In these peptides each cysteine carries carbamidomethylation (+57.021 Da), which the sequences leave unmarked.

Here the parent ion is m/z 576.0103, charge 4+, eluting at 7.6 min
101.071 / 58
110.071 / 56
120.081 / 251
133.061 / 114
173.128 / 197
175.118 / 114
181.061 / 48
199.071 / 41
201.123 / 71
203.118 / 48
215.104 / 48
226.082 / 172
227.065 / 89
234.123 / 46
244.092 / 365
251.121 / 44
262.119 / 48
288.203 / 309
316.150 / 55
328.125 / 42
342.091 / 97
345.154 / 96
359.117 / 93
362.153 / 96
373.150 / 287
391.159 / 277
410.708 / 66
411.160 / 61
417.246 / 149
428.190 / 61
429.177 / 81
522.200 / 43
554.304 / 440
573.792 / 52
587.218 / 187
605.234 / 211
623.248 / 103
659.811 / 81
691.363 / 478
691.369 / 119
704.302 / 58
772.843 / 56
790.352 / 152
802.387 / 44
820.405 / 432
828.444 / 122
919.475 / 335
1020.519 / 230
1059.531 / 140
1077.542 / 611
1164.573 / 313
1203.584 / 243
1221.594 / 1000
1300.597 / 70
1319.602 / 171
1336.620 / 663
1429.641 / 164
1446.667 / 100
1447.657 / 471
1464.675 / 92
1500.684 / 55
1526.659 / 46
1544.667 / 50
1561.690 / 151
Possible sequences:
  ENFMTVDQDGSGTVEHHELR [99%]
Modifications: none
Molecular formula: C95H145N29O36S
Calculated monoisotopic mass: 2300.0128 Da
Precursor error: -0.3 ppm
Matched intensity: 84%
Precursor neutral mass: 2300.012 Da
Residues the ladder does not order: E1-N2
Ion assignments:
175.118 y1
288.203 y2
417.246 y3
554.304 y4
691.363 y5
820.405 y6
410.708 y6^2+
919.475 y7
1020.519 y8
1077.542 y9
1164.573 y10
1221.594 y11
1336.620 y12
1464.675 y13
790.352 y14^2+
244.092 b2
391.159 b3
522.200 b4
623.248 b5
802.387 y6-H2O
1059.531 y9-H2O
1203.584 y11-H2O
1319.602 y12-NH3
659.811 y12-H2O^2+
1446.667 y13-H2O
1447.657 y13-NH3
1561.690 y14-H2O
226.082 b2-H2O
227.065 b2-NH3
373.150 b3-H2O
605.234 b5-H2O
704.302 b6-H2O
173.128 internal TV-CO
201.123 internal TV
215.104 internal VD
234.123 internal NF-CO
262.119 internal NF
316.150 internal TVD
359.117 internal DQD
101.071 Q immonium
110.071 H immonium
120.081 F immonium

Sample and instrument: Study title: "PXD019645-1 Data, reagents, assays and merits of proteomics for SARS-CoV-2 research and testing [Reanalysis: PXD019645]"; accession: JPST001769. Proteins were cut into peptides with trypsin. The instrument used was Orbitrap Fusion Lumos.